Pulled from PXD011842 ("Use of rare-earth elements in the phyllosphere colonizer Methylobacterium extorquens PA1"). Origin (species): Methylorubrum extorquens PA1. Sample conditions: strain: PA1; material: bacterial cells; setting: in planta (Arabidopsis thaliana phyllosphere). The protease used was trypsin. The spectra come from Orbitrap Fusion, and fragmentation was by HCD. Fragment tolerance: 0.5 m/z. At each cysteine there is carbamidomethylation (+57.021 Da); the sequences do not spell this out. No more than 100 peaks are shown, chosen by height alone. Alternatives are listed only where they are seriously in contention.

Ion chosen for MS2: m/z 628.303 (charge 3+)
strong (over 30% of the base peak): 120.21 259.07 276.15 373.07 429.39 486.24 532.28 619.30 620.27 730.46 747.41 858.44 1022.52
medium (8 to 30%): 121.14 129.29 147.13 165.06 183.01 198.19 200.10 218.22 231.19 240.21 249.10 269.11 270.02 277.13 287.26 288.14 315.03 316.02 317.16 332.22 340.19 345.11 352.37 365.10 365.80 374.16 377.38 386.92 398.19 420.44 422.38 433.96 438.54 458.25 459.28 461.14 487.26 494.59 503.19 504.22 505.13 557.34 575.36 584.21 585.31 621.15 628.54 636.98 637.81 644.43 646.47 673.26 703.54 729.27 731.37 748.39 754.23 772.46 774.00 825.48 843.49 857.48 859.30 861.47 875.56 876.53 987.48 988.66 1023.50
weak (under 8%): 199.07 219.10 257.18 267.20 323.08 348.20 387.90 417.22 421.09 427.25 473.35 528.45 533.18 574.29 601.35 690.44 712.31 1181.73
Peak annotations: 147.13 y1 +K; 218.22 y2 +A; 332.22 y3 +N; 461.14 y4 +E; 231.19 y4 2+; 532.28 y5 +A; 619.30 y6 +S; 747.41 y7 +Q; 875.56 y8 +Q; 1022.52 y9 +F; 690.44 y13 2+; 504.22 b5; 575.36 b6 +A; 861.47 b9 +QSA; 712.31 b14 2+; 601.35 y6-H2O; 858.44 y8-NH3; 259.07 b2-H2O; 373.07 b4-H2O; 486.24 b5-H2O; 422.38 b9-H2O 2+; 249.10 a2; 120.21 imm(F); 374.16 b4-H2O 13C; 533.18 y5 13C; 620.27 y6 13C; 748.39 y7 13C; 859.30 y8-NH3 13C; 1023.50 y9 13C
Proposed peptides:
  EFGGLAQSAFQQSAENAK (prob. 0.99)
Modified residues: none
Share of listed intensity explained: 48%
Bond coverage: 11 of 17
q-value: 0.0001
Observed mass: 1881.887 Da